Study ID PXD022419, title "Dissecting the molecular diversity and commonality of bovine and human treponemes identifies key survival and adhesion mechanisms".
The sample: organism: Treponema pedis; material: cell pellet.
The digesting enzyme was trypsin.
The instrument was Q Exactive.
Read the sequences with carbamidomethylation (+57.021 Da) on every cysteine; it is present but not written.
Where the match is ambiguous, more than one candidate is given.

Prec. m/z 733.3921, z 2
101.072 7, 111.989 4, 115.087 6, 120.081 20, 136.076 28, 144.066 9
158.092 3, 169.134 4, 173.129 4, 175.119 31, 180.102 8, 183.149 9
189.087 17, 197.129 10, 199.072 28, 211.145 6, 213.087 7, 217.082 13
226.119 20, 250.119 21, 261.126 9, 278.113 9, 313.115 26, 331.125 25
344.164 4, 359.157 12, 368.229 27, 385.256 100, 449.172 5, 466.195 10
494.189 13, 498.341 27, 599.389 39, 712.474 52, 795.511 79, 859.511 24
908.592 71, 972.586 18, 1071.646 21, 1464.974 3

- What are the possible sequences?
  DTNYLM(ox)LTIPIR (99%)

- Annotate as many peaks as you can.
  136.076 Imm-Y, 158.092 y1-NH3+, 175.119 y1+, 183.149 internal IP-CO, 189.087 a2+, 199.072 b2-H2O+, 211.145 internal IP, 217.082 b2+, 250.119 internal NY-CO, 261.126 internal LM(ox), 278.113 internal NY, 313.115 b3-H2O+, 331.125 b3+, 368.229 y3-NH3+, 385.256 y3+, 466.195 a4+, 494.189 b4+, 498.341 y4+, 599.389 y5+, 712.474 y6+, 795.511 y7-CH4SO+, 859.511 y7+, 908.592 y8-CH4SO+, 972.586 y8+